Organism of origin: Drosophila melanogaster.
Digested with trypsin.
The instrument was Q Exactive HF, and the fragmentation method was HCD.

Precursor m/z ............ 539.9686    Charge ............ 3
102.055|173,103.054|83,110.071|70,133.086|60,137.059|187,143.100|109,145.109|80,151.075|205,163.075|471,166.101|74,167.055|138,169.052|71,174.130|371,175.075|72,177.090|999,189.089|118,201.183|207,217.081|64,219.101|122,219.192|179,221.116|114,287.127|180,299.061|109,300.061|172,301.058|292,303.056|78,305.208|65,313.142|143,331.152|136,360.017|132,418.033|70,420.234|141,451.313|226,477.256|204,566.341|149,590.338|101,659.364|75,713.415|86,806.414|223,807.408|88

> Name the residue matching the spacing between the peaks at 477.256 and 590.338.
The observed gap, 113.082, agrees with the residue mass of leucine or isoleucine (L/I), 113.084.

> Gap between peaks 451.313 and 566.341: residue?
Between the peaks lies a gap of 115.028, matching aspartate (D), for which the residue mass is 115.027.

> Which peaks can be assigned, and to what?
102.055 [immonium E] | 305.208 [cleaved tag] | 420.234 [b1] | 451.313 [y1] | 477.256 [b2] | 566.341 [y2] | 590.338 [b3] | 659.364 [b4-18] | 713.415 [y3] | 806.414 [b5]

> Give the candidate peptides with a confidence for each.
[iTRAQ8plex]-DGISEVFDK[iTRAQ8plex]
Chance of being right: 99%

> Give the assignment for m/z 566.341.
m/z 566.341 is y2: the last 2 residues (DK), charge 1+.

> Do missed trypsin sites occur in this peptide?
There are none.

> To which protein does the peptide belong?
Aconitate hydratase, mitochondrial (mAcon1, Q9VIE8), residues 438 to 446.

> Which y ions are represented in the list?
y1, y2 and y3.